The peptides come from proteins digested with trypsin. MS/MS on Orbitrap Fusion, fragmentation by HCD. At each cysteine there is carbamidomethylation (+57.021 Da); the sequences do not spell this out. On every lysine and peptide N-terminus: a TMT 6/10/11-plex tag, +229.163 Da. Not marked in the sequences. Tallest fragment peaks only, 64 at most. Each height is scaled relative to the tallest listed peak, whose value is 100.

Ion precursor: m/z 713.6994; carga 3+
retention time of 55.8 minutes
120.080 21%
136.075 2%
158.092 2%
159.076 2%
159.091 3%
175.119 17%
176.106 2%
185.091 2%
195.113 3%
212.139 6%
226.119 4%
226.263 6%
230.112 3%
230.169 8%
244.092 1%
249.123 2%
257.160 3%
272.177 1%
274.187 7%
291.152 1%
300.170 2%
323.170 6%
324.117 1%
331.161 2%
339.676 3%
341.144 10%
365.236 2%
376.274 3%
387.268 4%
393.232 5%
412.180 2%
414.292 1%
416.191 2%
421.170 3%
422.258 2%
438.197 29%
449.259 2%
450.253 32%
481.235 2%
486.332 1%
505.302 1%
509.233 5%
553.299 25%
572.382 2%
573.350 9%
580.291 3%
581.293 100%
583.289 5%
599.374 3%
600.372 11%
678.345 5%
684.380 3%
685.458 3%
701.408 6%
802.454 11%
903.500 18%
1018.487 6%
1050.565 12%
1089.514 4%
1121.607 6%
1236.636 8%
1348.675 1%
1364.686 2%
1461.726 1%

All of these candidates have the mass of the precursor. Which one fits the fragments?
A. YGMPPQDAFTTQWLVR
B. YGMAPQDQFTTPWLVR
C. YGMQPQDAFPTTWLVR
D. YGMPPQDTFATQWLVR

Final answer: A, YGMPPQDAFTTQWLVR. Per candidate, the matched b and y ions number 18 for A, 7 for B, 7 for C and 15 for D.

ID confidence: very high
Annotated peaks:
- 120.08: imm F
- 136.08: imm Y
- 158.09: y1-NH3
- 159.09: imm W
- 175.12: y1
- 195.11: int. PP
- 226.12: int. PQ
- 230.11: int. TQ
- 230.17: tag ion
- 244.09: int. QD
- 249.12: int. FT
- 257.16: y2-NH3
- 272.18: int. WL-CO
- 274.19: y2
- 300.17: int. WL
- 323.17: int. PPQ
- 331.16: int. TTQ
- 341.14: int. PQD
- 365.24: a1
- 387.27: y3
- 393.23: b1
- 412.18: int. PQDA
- 416.19: int. TQW
- 422.26: a2
- 438.20: int. PPQD
- 450.25: b2
- 509.23: int. PPQDA
- 553.30: a3
- 573.35: y4
- 581.29: b3
- 678.35: b4
- 684.38: y5-NH3
- 701.41: y5
- 802.45: y6
- 903.50: y7
- 1018.49: b7
- 1050.57: y8
- 1089.51: b8
- 1121.61: y9
- 1236.64: y10
- 1364.69: y11
- 1461.73: y12